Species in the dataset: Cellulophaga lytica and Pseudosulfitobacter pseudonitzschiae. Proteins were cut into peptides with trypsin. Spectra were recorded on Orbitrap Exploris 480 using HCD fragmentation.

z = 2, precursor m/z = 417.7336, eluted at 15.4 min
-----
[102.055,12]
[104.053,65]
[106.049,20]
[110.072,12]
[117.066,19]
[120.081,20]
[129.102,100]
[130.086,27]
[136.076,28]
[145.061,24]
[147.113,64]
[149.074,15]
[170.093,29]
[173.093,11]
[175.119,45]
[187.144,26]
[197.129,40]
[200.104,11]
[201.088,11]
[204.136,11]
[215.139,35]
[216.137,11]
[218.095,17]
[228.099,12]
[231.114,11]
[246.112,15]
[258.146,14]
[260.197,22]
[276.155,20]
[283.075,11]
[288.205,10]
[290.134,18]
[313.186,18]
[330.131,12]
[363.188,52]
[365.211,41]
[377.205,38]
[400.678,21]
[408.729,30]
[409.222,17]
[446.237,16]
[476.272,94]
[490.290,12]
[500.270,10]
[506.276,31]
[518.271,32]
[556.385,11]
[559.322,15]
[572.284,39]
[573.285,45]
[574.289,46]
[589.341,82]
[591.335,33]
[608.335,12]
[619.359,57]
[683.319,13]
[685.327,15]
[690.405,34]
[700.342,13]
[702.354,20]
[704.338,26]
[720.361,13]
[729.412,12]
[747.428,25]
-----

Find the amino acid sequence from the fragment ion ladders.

Given a precursor m/z of 417.7336 and a charge of 2+, the neutral mass equals 833.453 Da.

The y-ion series, read from the C-terminus, with a start of 19.018 (water plus a proton):
y1 147.113: +128.095 = K
y2 276.155: +129.042 = E
y3 363.188: +87.033 = S
y4 476.272: +113.084 = L/I
y6 690.405: +214.133 = tentatively L/I + T, order unknown
y7 747.428: +57.023 = G
How far from the last y ion to MH+? 87.03 = S

b ions: N-terminus first, starting mass one proton (1.007):
b2 145.061: +144.054 = tentatively G + S, order unknown
b3 246.112: +101.051 = T

Between the cleavages of b 246.112 and y 476.272, by the precursor mass: 113.08 = L/I

Match = SGTLLSEK, mass (calc.) = 833.449 Da. The masses do not tell L from I, so that choice is not read from the ladders.

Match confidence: 99%
Marked peaks: 102.055: imm E | 117.066: a2 | 129.102: y1-18 | 130.086: y1-17 | 145.061: b2 | 147.113: y1 | 228.099: b3-18 | 246.112: b3 | 258.146: y2-18 | 276.155: y2 | 363.188: y3 | 365.211: y7-18^2 | 408.729: precursor-18^2 | 409.222: precursor-17^2 | 476.272: y4 | 690.405: y6 | 729.412: y7-18 | 747.428: y7